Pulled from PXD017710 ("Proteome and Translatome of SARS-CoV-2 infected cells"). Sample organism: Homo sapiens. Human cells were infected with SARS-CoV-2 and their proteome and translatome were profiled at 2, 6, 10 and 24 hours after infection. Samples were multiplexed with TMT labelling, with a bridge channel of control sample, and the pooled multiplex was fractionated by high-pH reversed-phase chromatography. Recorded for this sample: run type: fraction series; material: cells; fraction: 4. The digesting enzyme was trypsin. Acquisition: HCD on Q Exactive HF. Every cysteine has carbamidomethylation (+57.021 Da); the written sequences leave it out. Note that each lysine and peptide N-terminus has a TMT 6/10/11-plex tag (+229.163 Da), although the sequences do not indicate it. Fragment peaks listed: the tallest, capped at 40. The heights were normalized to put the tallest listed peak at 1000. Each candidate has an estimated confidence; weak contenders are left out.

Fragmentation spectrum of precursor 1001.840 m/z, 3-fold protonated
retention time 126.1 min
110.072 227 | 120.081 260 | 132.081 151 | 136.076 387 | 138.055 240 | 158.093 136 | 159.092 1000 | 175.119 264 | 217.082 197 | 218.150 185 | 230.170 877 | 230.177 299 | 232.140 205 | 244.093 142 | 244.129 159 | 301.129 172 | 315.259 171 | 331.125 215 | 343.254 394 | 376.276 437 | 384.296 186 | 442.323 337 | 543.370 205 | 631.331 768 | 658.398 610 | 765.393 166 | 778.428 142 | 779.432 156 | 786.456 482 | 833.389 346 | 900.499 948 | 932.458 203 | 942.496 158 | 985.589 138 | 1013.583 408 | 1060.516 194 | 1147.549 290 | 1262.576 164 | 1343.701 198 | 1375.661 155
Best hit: LVTDQNISENWVIDSGAVSDWNVGR [0.99]
Modified residues: only the fixed ones
Calculated mass: 3002.4937 Da
Explained intensity: 75%
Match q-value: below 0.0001
From protein: Isoform 2 of Low molecular weight phosphotyrosine protein phosphatase (ACP1, P24666-2)
Location: 30-54
Order not fixed by the main ion series: S8-N10, W11-V12, G16-A17, S19-D20, W21-V23
Ions assigned: y1 = 175.119, y2 = 232.140, y5 = 631.331, y7 = 833.389, y8 = 932.458, y10 = 1060.516, y11 = 1147.549, y12 = 1262.576, y13 = 1375.661, b1 = 343.254, b2 = 442.323, b3 = 543.370, b4 = 658.398, b5 = 786.456, b6 = 900.499, b7 = 1013.583, b10 = 1343.701, y1-NH3 = 158.093, a1 = 315.259, a7 = 985.589, int TD = 217.082, int DQ = 244.093, int NW = 301.129, int SEN = 331.125, imm W = 159.092, whole tag = 230.170